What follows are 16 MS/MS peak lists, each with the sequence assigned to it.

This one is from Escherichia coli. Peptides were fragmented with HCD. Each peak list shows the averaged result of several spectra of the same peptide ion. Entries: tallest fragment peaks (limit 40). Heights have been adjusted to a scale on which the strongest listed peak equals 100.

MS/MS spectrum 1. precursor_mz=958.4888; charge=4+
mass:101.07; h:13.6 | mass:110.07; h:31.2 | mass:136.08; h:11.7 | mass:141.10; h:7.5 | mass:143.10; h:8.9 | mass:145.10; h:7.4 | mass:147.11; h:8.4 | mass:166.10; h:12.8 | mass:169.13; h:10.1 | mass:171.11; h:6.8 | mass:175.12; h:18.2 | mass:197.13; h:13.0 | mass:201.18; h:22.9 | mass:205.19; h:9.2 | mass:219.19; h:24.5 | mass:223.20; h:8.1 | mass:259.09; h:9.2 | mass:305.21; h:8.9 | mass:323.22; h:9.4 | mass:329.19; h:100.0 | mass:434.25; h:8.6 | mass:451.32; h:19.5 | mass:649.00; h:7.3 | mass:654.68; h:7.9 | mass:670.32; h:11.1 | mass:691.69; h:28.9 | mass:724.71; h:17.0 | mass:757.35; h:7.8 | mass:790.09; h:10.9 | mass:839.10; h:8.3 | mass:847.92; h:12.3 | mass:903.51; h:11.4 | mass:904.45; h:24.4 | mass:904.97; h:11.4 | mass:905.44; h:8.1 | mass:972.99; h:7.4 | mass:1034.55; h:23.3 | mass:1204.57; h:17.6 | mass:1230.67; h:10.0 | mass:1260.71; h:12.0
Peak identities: 175.12 (y(1)), 329.19 (y(3)), 670.32 (y(6)), 757.35 (y(7)), 1204.57 (y(12)), 434.25 (b(1)), 847.92 (b(8)²⁺), 972.99 (b(10)²⁺), 649.00 (b(10)³⁺), 691.69 (b(11)³⁺), 724.71 (b(12)³⁺), 171.11 (internal IG), 259.09 (internal EE), 101.07 (Q immonium), 110.07 (H immonium), 136.08 (Y immonium), 305.21 (intact tag)
Potential peptides:
* [iTRAQ8plex]-EYYEK[iTRAQ8plex]DEELHQVLTQIGSGVFSPEDPGR - 90%
Explained intensity: 52%
From protein: Glycogen phosphorylase (glgP, P0AC86)
Organism: Escherichia coli
Stretches of unproven order: Y2-E8, L9-H10, L13-I16, G17-F21, P23-D25, P26-G27

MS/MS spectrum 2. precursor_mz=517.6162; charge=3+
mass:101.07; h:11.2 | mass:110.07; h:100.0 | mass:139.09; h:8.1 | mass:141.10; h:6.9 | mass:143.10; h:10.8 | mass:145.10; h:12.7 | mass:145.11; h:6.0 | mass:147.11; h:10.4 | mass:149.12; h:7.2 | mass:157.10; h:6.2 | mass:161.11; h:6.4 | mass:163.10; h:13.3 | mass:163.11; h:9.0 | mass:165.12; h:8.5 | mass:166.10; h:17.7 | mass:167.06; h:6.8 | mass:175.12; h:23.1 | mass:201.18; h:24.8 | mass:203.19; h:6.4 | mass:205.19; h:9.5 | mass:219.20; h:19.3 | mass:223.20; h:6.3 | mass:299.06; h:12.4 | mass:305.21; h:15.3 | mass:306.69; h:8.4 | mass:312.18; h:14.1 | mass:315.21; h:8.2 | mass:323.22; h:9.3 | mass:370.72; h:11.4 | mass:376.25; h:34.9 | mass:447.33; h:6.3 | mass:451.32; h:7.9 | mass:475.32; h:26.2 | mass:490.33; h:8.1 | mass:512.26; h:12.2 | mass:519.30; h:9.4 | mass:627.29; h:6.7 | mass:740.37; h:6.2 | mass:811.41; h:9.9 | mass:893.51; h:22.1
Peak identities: 175.12 (y(1)), 312.18 (y(2)), 512.26 (y(4)), 627.29 (y(5)), 740.37 (y(6)), 811.41 (y(7)), 376.25 (b(1)), 475.32 (b(2)), 306.69 (b(3)²⁺), 370.72 (b(4)²⁺), 447.33 (a(2)), 101.07 (Q immonium), 110.07 (H immonium), 305.21 (intact tag)
Potential peptides:
* [iTRAQ8plex]-AVHQALDAEHR - 99%
Explained intensity: 51%
From protein: Glucans biosynthesis glucosyltransferase H (mdoH, P62517)
Organism: Escherichia coli
Stretches of unproven order: A8-E9

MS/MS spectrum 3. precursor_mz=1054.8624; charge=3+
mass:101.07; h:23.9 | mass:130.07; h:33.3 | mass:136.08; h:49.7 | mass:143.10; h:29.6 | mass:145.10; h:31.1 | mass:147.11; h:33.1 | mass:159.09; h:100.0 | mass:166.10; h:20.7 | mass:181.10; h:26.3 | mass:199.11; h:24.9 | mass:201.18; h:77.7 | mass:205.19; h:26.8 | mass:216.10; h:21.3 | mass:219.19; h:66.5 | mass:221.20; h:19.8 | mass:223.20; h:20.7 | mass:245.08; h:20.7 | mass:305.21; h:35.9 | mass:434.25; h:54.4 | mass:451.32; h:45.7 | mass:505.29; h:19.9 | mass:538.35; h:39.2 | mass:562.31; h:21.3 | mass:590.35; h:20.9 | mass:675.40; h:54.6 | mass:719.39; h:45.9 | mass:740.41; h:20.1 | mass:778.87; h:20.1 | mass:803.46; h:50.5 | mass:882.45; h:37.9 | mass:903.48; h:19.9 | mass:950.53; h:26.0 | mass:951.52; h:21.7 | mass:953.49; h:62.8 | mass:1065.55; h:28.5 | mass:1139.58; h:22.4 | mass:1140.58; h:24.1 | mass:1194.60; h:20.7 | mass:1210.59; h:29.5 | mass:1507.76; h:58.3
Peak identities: 451.32 (y(1)), 538.35 (y(2)), 740.41 (y(4)), 903.48 (y(5)), 1210.59 (y(8)), 1507.76 (y(11)), 434.25 (b(1)), 505.29 (b(2)), 562.31 (b(3)), 675.40 (b(4)), 803.46 (b(5)), 950.53 (b(6)), 1065.55 (b(7)), 1194.60 (b(8)), 101.07 (Q immonium), 136.08 (Y immonium), 305.21 (intact tag)
Potential peptides:
* [iTRAQ8plex]-EAGIQFDESQFVPTVSGYYSDSK[iTRAQ8plex] - 99%
Explained intensity: 43%
From protein: sn-glycerol-3-phosphate-binding periplasmic protein UgpB (ugpB, P0AG80)
Organism: Escherichia coli
Stretches of unproven order: S9-V12, P13-V15, S16-Y18, S20-D21

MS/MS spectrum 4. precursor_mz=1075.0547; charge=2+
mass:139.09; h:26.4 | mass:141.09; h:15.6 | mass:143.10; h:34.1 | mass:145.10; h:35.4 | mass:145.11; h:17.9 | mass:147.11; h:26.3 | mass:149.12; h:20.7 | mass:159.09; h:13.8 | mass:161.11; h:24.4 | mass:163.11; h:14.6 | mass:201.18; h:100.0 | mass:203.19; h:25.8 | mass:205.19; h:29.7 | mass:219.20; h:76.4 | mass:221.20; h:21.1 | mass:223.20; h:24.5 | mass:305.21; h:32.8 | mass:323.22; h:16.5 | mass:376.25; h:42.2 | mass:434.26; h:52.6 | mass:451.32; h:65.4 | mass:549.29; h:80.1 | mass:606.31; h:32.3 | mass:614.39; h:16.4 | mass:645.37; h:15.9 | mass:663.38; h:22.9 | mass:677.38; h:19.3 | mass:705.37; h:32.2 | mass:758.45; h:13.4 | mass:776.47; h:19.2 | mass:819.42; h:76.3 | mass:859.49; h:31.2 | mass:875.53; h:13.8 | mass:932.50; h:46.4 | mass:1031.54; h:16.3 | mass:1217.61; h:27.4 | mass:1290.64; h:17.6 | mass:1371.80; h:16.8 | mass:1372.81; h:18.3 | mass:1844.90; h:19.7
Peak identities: 451.32 (y(1)), 614.39 (y(2)), 859.49 (y(5)), 1031.54 (y(7)), 1217.61 (y(8)), 434.26 (b(1)), 549.29 (b(2)), 606.31 (b(3)), 705.37 (b(4)), 819.42 (b(5)), 932.50 (b(6)), 1290.64 (b(9)), 677.38 (a(4)), 159.09 (W immonium), 305.21 (intact tag)
Potential peptides:
* [iTRAQ8plex]-EDGVNIWGDGSTYK[iTRAQ8plex] - 99%
Explained intensity: 45%
From protein: Argininosuccinate synthase (argG, P0A6E4)
Organism: Escherichia coli
Stretches of unproven order: G8-D9, G10-T12

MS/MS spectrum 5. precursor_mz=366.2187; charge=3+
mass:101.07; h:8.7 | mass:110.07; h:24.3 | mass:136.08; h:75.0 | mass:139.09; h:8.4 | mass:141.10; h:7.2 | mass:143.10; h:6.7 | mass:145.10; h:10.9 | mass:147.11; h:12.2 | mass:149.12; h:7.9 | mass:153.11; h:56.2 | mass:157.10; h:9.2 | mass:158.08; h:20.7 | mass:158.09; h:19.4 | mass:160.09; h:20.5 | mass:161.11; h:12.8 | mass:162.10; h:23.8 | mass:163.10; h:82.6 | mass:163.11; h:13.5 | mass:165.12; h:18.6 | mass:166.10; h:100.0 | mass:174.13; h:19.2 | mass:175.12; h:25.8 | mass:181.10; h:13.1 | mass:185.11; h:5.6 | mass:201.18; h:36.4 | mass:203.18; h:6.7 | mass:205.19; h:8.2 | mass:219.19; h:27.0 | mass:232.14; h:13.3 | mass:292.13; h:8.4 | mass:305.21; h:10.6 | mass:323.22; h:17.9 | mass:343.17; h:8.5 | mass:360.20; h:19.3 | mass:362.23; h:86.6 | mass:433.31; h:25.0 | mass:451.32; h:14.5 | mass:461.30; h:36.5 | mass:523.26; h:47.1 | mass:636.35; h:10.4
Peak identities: 175.12 (y(1)), 232.14 (y(2)), 360.20 (y(3)), 523.26 (y(4)), 636.35 (y(5)), 362.23 (b(1)), 461.30 (b(2)), 158.09 (y(1)-NH3), 343.17 (y(3)-NH3), 433.31 (a(2)), 101.07 (Q immonium), 136.08 (Y immonium), 305.21 (intact tag)
Potential peptides:
* [iTRAQ8plex]-GVIYQGR - 99%
Explained intensity: 39%
From protein: NADP-dependent malic enzyme (maeB, P76558)
Organism: Escherichia coli
Stretches of unproven order: none

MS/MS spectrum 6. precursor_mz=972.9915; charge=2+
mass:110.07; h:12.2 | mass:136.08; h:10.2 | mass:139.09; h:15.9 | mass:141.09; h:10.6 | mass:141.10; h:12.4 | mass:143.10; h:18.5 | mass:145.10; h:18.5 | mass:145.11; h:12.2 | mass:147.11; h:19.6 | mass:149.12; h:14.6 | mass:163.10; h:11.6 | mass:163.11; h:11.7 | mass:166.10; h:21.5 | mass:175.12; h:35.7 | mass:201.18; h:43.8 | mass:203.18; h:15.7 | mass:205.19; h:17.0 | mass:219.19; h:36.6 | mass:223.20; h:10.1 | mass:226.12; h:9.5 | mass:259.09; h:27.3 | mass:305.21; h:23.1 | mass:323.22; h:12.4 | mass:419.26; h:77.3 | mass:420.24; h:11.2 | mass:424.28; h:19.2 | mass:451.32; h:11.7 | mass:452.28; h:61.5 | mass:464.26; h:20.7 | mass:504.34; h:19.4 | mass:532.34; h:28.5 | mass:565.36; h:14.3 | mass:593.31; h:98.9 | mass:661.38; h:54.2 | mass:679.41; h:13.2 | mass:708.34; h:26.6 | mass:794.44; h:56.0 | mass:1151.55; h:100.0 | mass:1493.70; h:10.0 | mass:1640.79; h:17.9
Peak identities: 175.12 (y(1)), 464.26 (y(4)), 593.31 (y(5)), 708.34 (y(6)), 1151.55 (y(10)), 1493.70 (y(13)), 452.28 (b(1)), 565.36 (b(2)), 679.41 (b(3)), 794.44 (b(4)), 424.28 (a(1)), 226.12 (internal PQ), 305.21 (intact tag)
Potential peptides:
* [iTRAQ8plex]-FLNDPQAFN[Deamidated]EAFAR - 99%
Explained intensity: 46%
From protein: Catalase-peroxidase (katG, P13029)
Organism: Escherichia coli
Stretches of unproven order: P5-F8, A11-A13

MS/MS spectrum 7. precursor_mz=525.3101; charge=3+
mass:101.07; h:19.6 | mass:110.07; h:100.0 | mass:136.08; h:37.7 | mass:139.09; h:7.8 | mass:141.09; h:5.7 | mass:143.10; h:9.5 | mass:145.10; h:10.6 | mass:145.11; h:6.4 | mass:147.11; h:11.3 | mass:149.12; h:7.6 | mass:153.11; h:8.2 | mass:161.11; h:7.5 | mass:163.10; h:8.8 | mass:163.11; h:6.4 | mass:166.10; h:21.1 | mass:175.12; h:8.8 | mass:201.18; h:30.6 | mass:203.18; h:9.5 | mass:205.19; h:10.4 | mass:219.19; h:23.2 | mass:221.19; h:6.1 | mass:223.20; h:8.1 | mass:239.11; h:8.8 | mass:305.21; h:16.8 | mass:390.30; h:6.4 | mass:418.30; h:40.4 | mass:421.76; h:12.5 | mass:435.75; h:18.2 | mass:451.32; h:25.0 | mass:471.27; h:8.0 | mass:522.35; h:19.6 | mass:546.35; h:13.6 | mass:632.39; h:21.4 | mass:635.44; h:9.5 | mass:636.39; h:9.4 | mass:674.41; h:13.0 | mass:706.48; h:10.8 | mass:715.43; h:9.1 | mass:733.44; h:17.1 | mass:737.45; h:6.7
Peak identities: 451.32 (y(1)), 636.39 (y(3)), 737.45 (y(4)), 418.30 (b(1)), 546.35 (b(2)), 674.41 (b(3)), 390.30 (a(1)), 101.07 (Q immonium), 136.08 (Y immonium), 305.21 (intact tag)
Potential peptides:
* [iTRAQ8plex]-IQQYTGQK[iTRAQ8plex] - 99%
Explained intensity: 30%
From protein: Probable acyltransferase FabY (fabY, P0ADQ2)
Organism: Escherichia coli
Stretches of unproven order: G6-Q7

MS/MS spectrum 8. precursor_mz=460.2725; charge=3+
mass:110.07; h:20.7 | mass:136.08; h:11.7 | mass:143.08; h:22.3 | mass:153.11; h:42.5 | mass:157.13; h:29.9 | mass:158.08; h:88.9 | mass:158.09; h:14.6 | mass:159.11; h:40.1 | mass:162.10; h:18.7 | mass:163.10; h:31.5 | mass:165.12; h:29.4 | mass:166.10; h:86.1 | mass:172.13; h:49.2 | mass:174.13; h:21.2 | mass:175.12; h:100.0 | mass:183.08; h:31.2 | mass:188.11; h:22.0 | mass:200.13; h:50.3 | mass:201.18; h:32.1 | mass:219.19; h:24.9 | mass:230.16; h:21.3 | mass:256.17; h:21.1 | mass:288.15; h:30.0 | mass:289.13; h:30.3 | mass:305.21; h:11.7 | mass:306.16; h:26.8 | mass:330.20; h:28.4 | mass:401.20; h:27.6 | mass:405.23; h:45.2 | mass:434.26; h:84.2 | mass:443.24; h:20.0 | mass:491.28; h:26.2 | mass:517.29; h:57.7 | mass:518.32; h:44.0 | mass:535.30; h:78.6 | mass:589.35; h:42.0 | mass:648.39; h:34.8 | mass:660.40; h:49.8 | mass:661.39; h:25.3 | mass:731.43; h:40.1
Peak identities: 175.12 (y(1)), 306.16 (y(2)), 405.23 (y(3)), 518.32 (y(4)), 589.35 (y(5)), 660.40 (y(6)), 731.43 (y(7)), 434.26 (b(1)), 535.30 (b(2)), 648.39 (b(3)), 158.09 (y(1)-NH3), 288.15 (y(2)-H2O), 289.13 (y(2)-NH3), 517.29 (b(2)-H2O), 143.08 (internal AA), 256.17 (internal LAA), 305.21 (intact tag), 661.39 (y(6)+i)
Potential peptides:
* [iTRAQ8plex]-ETLAAAIVMR - 99%
Explained intensity: 50%
From protein: Ribosomal RNA large subunit methyltransferase K/L (rlmL, P75864)
Organism: Escherichia coli
Stretches of unproven order: none

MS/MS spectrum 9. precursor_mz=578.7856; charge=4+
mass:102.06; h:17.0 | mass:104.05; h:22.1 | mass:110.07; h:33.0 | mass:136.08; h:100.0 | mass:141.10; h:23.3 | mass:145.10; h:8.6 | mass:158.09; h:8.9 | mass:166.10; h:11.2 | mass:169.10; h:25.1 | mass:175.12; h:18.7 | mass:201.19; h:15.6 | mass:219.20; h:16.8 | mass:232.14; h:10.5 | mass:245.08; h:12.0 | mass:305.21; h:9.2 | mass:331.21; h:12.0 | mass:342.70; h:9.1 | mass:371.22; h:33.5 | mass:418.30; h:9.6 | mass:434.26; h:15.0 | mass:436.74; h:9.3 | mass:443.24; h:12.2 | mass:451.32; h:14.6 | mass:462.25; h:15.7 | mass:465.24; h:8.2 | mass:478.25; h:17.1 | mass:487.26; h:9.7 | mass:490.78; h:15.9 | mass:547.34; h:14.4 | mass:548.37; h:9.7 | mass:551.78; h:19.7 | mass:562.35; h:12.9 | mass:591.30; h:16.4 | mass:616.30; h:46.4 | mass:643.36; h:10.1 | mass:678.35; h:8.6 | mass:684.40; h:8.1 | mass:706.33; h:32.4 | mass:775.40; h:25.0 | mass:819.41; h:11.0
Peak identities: 175.12 (y(1)), 232.14 (y(2)), 331.21 (y(3)), 462.25 (y(4)), 591.30 (y(5)), 706.33 (y(6)), 819.41 (y(7)), 434.26 (b(1)), 547.34 (b(2)), 684.40 (b(3)), 342.70 (b(3)²⁺), 371.22 (b(4)²⁺), 436.74 (b(5)²⁺), 487.26 (b(6)²⁺), 551.78 (b(7)²⁺), 616.30 (b(8)²⁺), 158.09 (y(1)-NH3), 478.25 (b(6)-H2O²⁺), 245.08 (internal DE), 102.06 (E immonium), 104.05 (M immonium), 110.07 (H immonium), 136.08 (Y immonium), 305.21 (intact tag)
Potential peptides:
* [iTRAQ8plex]-ELHGMTEEVYLDEMVGR - 99%
Explained intensity: 69%
From protein: Inducible lysine decarboxylase (cadA, P0A9H3)
Organism: Escherichia coli
Stretches of unproven order: V9-Y10

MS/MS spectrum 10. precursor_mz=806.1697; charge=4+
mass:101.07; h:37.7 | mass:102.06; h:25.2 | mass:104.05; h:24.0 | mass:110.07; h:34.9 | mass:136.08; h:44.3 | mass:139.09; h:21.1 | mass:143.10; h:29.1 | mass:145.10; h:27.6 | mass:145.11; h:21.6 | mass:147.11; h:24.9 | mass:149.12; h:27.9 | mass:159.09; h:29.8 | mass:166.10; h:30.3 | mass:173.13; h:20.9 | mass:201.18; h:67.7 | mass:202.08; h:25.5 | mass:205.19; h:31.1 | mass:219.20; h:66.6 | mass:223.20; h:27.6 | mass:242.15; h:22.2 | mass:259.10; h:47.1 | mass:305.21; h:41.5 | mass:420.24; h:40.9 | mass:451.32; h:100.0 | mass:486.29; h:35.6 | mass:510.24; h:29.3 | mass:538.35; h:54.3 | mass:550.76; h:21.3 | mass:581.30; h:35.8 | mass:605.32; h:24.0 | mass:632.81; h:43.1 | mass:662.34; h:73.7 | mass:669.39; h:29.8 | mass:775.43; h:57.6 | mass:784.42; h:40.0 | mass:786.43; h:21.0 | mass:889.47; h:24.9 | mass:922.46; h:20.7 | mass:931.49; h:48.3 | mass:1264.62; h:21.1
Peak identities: 451.32 (y(1)), 538.35 (y(2)), 669.39 (y(3)), 784.42 (y(4)), 931.49 (y(5)), 420.24 (b(1)), 605.32 (b(3)), 662.34 (b(4)), 775.43 (b(5)), 889.47 (b(6)), 101.07 (Q immonium), 104.05 (M immonium), 305.21 (intact tag)
Potential peptides:
* [iTRAQ8plex]-DANGINSNATSASLQLTQSIFDMSK[iTRAQ8plex] - 90%
Explained intensity: 41%
From protein: Outer membrane protein TolC (tolC, P02930)
Organism: Escherichia coli
Stretches of unproven order: A2-N3, S7-I20

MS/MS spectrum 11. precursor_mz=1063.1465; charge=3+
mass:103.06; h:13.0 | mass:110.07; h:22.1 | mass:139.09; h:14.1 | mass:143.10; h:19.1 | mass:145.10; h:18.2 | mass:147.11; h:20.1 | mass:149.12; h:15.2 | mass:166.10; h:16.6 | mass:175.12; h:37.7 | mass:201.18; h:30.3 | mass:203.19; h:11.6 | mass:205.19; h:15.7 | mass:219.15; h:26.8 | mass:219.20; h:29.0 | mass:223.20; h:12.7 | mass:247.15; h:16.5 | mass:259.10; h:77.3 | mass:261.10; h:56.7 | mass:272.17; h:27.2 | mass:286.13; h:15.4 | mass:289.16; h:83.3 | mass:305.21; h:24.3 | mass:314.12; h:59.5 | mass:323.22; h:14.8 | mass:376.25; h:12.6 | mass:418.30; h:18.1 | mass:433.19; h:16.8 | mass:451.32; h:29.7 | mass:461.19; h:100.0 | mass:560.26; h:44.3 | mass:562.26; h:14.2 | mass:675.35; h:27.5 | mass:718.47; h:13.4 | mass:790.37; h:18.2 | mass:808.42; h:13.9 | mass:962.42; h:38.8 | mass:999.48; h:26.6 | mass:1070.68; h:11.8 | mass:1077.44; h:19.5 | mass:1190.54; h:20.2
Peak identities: 175.12 (y(1)), 289.16 (y(2)), 562.26 (y(5)), 675.35 (y(6)), 790.37 (y(7)), 962.42 (y(9)), 1077.44 (y(10)), 1190.54 (y(11)), 305.21 (intact tag)
Potential peptides:
* [iTRAQ8plex]-C[Pyro-carbamidomethyl]AVFVVEQNC[Carbamidomethyl]PYQDIDGDDLTGDNR - 90%
Explained intensity: 26%
From protein: Protein ElaA (elaA, P0AEH3)
Organism: Escherichia coli
Stretches of unproven order: C1-D14, G17-D18, T21-D23

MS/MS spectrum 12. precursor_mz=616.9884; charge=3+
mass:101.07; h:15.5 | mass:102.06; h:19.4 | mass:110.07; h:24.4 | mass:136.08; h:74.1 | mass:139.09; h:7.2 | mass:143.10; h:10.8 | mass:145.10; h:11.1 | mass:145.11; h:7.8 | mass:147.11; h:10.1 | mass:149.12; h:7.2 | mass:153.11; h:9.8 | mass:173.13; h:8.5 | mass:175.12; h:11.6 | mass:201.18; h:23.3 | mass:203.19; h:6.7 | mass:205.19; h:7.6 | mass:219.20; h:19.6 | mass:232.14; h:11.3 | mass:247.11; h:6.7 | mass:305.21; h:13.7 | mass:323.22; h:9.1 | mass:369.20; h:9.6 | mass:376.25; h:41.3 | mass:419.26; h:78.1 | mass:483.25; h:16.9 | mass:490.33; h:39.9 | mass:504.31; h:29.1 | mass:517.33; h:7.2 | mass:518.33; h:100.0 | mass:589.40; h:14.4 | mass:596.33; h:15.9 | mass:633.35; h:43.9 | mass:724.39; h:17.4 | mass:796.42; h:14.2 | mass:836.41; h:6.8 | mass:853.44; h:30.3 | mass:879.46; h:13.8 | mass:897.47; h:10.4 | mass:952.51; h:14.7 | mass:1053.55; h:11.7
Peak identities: 175.12 (y(1)), 232.14 (y(2)), 369.20 (y(3)), 483.25 (y(4)), 596.33 (y(5)), 724.39 (y(6)), 853.44 (y(7)), 952.51 (y(8)), 1053.55 (y(9)), 376.25 (b(1)), 504.31 (b(2)), 633.35 (b(3)), 796.42 (b(4)), 897.47 (b(5)), 836.41 (y(7)-NH3), 879.46 (b(5)-H2O), 101.07 (Q immonium), 102.06 (E immonium), 110.07 (H immonium), 136.08 (Y immonium), 305.21 (intact tag)
Potential peptides:
* [iTRAQ8plex]-AQEYTVEQLNHGR - 99%
Explained intensity: 54%
From protein: Protein translocase subunit SecF (secF, P0AG93)
Organism: Escherichia coli
Stretches of unproven order: none

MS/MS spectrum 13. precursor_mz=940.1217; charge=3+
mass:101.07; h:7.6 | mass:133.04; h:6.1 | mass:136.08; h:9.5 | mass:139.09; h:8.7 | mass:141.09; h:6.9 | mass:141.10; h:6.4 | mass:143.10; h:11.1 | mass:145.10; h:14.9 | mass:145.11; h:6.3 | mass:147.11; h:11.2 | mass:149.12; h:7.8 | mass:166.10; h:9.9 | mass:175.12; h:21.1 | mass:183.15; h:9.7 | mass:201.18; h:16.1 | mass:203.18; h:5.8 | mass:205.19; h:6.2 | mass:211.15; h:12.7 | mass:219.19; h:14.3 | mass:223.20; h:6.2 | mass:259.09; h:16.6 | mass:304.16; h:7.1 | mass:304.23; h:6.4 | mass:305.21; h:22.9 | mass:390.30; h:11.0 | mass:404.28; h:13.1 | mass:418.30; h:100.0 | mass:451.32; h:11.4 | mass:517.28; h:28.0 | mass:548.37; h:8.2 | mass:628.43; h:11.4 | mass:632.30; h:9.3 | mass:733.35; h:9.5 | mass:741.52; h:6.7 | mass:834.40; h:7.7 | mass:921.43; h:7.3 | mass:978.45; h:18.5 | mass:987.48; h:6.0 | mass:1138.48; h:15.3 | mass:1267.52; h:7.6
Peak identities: 175.12 (y(1)), 304.16 (y(2)), 517.28 (y(4)), 632.30 (y(5)), 733.35 (y(6)), 834.40 (y(7)), 921.43 (y(8)), 978.45 (y(9)), 1138.48 (y(10)), 1267.52 (y(11)), 418.30 (b(1)), 628.43 (b(3)), 741.52 (b(4)), 390.30 (a(1)), 183.15 (internal PL-CO), 211.15 (internal PL), 101.07 (Q immonium), 133.04 (C(cam) immonium), 305.21 (intact tag)
Potential peptides:
* [iTRAQ8plex]-IPLLQN[Deamidated]GTFDFEC[Carbamidomethyl]GSTTN[Deamidated]NVER - 98%
Explained intensity: 61%
From protein: Glutamate/aspartate import solute-binding protein (gltI, P37902)
Organism: Escherichia coli
Stretches of unproven order: P2-L3, Q5-F11, N19-V20

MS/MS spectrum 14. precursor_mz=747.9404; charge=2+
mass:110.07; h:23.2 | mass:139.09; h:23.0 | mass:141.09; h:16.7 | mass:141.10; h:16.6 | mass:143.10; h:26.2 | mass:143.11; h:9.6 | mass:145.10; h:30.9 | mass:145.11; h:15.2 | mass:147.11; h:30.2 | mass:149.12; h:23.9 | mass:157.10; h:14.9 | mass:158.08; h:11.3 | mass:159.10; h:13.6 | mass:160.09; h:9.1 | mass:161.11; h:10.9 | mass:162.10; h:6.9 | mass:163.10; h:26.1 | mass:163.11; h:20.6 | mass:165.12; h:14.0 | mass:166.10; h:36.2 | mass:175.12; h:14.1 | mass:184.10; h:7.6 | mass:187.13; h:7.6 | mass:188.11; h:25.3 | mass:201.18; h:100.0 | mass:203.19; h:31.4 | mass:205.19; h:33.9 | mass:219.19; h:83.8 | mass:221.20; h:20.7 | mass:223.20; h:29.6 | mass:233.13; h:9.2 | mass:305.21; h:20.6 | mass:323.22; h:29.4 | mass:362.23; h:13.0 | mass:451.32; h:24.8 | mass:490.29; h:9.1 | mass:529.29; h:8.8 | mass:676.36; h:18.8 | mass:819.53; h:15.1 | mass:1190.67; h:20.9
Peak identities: 451.32 (y(1)), 819.53 (y(5)), 362.23 (b(1)), 490.29 (b(2)), 676.36 (b(4)), 305.21 (intact tag)
Potential peptides:
* [iTRAQ8plex]-GQGEPLTGK[iTRAQ8plex] - 90%
Explained intensity: 11%
From protein: DNA topoisomerase 4 subunit A (parC, P0AFI2)
Organism: Escherichia coli
Stretches of unproven order: G3-E4, P5-G8

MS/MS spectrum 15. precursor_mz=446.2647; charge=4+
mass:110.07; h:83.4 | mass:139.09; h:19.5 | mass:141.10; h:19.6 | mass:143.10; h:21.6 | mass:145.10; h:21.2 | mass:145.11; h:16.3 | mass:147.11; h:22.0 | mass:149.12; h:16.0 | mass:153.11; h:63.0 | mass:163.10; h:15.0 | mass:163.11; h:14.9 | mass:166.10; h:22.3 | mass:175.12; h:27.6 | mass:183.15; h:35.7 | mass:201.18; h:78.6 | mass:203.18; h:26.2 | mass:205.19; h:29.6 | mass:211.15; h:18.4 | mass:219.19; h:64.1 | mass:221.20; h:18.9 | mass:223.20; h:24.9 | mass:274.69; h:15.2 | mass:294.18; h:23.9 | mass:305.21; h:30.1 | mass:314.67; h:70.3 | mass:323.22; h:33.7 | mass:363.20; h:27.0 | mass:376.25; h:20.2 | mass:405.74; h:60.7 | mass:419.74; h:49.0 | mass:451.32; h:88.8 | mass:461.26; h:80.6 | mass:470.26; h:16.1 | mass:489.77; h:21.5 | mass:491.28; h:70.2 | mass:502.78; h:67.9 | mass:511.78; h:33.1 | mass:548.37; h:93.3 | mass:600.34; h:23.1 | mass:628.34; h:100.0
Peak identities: 451.32 (y(1)), 548.37 (y(2)), 274.69 (y(2)²⁺), 323.22 (y(3)²⁺), 376.25 (b(1)), 491.28 (b(2)), 628.34 (b(3)), 314.67 (b(3)²⁺), 363.20 (b(4)²⁺), 419.74 (b(5)²⁺), 470.26 (b(6)²⁺), 461.26 (b(6)-H2O²⁺), 511.78 (b(7)-H2O²⁺), 600.34 (a(3)), 183.15 (internal PL-CO), 211.15 (internal PL), 110.07 (H immonium), 305.21 (intact tag)
Potential peptides:
* [iTRAQ8plex]-ADHPLTTPPPK[iTRAQ8plex] - 99%
Explained intensity: 56%
From protein: NADH-quinone oxidoreductase subunit C/D (nuoC, P33599)
Organism: Escherichia coli
Stretches of unproven order: T7-P8

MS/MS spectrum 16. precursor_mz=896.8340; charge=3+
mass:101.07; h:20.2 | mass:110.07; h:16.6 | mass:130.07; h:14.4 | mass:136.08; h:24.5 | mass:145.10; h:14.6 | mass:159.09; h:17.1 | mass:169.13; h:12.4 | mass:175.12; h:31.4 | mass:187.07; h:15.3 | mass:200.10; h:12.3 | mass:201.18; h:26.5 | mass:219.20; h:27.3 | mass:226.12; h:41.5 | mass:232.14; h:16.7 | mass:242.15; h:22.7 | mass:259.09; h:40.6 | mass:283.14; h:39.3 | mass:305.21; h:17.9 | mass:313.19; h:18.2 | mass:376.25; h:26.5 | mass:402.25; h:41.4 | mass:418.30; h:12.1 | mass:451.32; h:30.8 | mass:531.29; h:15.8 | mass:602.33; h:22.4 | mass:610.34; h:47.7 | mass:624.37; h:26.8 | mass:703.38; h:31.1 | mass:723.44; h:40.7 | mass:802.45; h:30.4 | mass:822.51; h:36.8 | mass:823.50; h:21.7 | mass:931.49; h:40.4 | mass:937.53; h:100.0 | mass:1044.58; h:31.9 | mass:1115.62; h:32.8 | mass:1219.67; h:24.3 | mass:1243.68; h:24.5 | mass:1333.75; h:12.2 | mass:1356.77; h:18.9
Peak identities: 175.12 (y(1)), 232.14 (y(2)), 402.25 (y(4)), 531.29 (y(5)), 602.33 (y(6)), 703.38 (y(7)), 802.45 (y(8)), 931.49 (y(9)), 1044.58 (y(10)), 1115.62 (y(11)), 1243.68 (y(12)), 1356.77 (y(13)), 376.25 (b(1)), 624.37 (b(3)), 723.44 (b(4)), 822.51 (b(5)), 937.53 (b(6)), 1219.67 (b(9)), 187.07 (internal EG), 200.10 (internal QA), 226.12 (internal PQ), 242.15 (internal IQ), 283.14 (internal PQG), 313.19 (internal IQA), 101.07 (Q immonium), 305.21 (intact tag), 823.50 (b(5)+i)
Potential peptides:
* [iTRAQ8plex]-ATFVVDPQGIIQAIEVTAEGIGR - 99%
Explained intensity: 73%
From protein: Alkyl hydroperoxide reductase C (ahpC, P0AE08)
Organism: Escherichia coli
Stretches of unproven order: T2-F3, P7-G9, G20-I21